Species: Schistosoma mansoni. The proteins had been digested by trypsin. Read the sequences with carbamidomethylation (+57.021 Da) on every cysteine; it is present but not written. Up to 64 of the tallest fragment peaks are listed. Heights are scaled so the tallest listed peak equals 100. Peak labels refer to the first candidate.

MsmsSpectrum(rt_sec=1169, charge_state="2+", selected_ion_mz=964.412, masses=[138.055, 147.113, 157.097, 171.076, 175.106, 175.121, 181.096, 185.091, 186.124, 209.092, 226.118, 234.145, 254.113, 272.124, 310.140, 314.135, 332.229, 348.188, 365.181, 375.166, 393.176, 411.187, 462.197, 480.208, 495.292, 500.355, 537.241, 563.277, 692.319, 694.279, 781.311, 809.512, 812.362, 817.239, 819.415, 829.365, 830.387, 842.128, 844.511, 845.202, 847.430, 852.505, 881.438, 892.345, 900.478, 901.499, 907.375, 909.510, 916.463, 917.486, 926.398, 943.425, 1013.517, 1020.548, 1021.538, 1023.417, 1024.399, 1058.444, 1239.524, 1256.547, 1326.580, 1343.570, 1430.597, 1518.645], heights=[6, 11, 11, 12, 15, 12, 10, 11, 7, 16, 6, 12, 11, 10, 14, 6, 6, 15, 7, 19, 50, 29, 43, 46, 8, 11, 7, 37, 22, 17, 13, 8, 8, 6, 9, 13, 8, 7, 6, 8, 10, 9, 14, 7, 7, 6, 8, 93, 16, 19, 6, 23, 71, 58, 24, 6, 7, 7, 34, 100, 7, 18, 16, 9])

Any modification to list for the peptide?
Yes; cyclisation to pyroglutamate on the N-terminus.

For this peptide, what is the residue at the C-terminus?
The residue is lysine (K).

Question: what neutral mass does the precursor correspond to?
1926.809 Da. Working: subtract the proton mass 1.00728 from the m/z, then multiply by 2.

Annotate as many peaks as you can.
[(147.113, "y1"), (157.097, "internal SP-CO"), (181.096, "a2"), (185.091, "internal SP"), (209.092, "b2"), (234.145, "y2"), (254.113, "internal SSP-H2O"), (272.124, "internal SSP"), (310.140, "b3"), (314.135, "internal PTD"), (348.188, "y3"), (393.176, "b4-H2O"), (411.187, "b4"), (480.208, "b5-H2O"), (563.277, "y5"), (692.319, "y6"), (694.279, "internal PTDNHE"), (812.362, "y7-NH3"), (926.398, "y8-NH3"), (943.425, "y8"), (1058.444, "y9"), (1239.524, "y11-NH3"), (1256.547, "y11"), (1343.570, "y12"), (1430.597, "y13")]

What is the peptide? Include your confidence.
(-17.03)-QPTTSSSPTDNHESQNSK
Assignment confidence: 0.99

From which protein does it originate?
DH domain-containing protein (A0A3Q0KQR6), residues 915 to 932 (shared; other genes: 5).

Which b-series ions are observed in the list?
b2, b3 and b4.

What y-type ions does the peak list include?
y1, y2, y3, y5, y6, y8, y9, y11, y12 and y13.

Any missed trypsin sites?
Missed sites: 0.